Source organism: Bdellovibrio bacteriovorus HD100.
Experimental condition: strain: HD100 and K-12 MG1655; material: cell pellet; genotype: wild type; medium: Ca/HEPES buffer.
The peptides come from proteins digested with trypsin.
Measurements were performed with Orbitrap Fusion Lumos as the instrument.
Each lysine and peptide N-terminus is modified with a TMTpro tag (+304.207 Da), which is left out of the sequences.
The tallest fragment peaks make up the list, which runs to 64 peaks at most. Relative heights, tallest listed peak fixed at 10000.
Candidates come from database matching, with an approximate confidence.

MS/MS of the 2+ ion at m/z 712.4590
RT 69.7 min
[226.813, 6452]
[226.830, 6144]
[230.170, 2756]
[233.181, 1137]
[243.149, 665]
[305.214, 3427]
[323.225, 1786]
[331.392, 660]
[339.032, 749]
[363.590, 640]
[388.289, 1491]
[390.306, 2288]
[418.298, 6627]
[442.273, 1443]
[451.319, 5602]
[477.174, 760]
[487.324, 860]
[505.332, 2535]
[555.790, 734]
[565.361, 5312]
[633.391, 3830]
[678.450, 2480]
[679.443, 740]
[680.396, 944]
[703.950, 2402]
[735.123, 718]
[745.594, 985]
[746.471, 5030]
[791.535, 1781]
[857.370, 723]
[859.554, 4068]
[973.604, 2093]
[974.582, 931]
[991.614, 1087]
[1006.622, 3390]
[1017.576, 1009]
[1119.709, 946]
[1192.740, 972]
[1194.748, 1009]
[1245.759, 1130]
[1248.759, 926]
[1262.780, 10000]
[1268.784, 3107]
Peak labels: 451.319 [y1], 565.361 [y2], 678.450 [y3], 791.535 [y4], 1006.622 [y6], 418.298 [b1], 505.332 [b2], 633.391 [b3], 746.471 [b4], 859.554 [b5], 973.604 [b6], 487.324 [b2-H2O], 390.306 [a1], 703.950 [p-NH3++], 305.214 [whole tag]
Peptide matches:
- ISQLINK (prob. 0.98)
Calculated monoisotopic mass: 1422.9055 Da
Error: -1.5 ppm
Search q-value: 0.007
Protein: D-alanyl-D-alanine carboxypeptidase (Bd0816, Q6MPN2)
Precursor neutral mass: 1422.903 Da